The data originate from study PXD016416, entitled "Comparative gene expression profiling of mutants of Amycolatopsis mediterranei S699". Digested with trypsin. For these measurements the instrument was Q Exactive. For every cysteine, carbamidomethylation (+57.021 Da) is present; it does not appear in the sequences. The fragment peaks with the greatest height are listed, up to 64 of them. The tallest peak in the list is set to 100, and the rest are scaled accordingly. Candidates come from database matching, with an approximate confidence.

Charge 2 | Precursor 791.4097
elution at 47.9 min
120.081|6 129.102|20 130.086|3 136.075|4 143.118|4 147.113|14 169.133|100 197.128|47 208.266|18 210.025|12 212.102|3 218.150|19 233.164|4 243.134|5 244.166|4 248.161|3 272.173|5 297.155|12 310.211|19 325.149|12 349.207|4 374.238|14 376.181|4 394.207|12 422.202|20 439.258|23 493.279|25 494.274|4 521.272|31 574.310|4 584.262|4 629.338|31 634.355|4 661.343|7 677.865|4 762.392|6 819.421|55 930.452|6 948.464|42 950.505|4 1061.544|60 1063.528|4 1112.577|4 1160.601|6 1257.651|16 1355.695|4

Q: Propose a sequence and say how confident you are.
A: (pyro)-QNVPVLEGTSAEGVAK, near certain

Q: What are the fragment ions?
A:
y1-H2O: 129.102
y1-NH3: 130.086
y1: 147.113
internal VP-CO: 169.133
internal VP: 197.128
y2: 218.150
internal LE: 243.134
a3: 297.155
internal PVL: 310.211
b3: 325.149
y4: 374.238
a4: 394.207
b4: 422.202
b5: 521.272
y6: 574.310
y13(2+): 629.338
b6: 634.355
y7: 661.343
y8: 762.392
y9: 819.421
y10-H2O: 930.452
y10: 948.464
y11: 1061.544
y12: 1160.601
y13: 1257.651

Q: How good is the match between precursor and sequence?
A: The error is +0.2 ppm, given a calculated m/z of 791.4096.